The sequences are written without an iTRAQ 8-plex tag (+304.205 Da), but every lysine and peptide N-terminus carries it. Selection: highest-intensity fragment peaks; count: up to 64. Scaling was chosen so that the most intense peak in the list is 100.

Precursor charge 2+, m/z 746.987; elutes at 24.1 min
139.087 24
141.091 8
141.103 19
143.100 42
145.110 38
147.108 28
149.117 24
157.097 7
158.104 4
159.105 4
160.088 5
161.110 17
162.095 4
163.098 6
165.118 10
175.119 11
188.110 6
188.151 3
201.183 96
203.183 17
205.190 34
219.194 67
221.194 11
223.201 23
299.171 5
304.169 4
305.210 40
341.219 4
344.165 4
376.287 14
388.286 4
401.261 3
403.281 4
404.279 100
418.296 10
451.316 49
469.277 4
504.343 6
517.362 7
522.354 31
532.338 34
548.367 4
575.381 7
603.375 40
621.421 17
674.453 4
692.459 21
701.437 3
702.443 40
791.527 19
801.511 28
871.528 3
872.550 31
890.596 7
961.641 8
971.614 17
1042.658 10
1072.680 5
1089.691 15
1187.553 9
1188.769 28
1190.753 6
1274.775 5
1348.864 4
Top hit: VQAVVAVAK
Estimated probability: 99%
Modifications: only the fixed ones; Molecular formula: C54[13C]14H121N17[15N]2O17; Monoisotopic mass: 1491.9598 Da; Explained intensity: 47%; Bonds covered: 8 of 8; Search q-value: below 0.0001; Precursor neutral mass: 1491.959 Da; Residues whose order the peaks leave open: none
Assignments:
299.171  QAV internal
305.210  tag ion
341.219  AVVA internal
376.287  a1
404.279  b1
451.316  y1
504.343  a2
522.354  y2
532.338  b2
575.381  a3
603.375  b3
621.421  y3
674.453  y4-H2O
692.459  y4
702.443  b4
791.527  y5
801.511  b5
872.550  b6
890.596  y6
961.641  y7
971.614  b7
1042.658  b8
1089.691  y8

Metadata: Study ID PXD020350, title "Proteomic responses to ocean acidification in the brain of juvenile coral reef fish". Taxon: Acanthochromis polyacanthus. Sample conditions: material: whole brain; time: juvenile, 5 weeks old; extract: protein, tryptic peptides, SCX fractionated; mixed channels: control and elevated CO2 (short-term, long-term, inter-generational) for sensitive and tolerant parental phenotypes. Digestion of the proteins employed trypsin. Spectra were acquired on Q Exactive HF.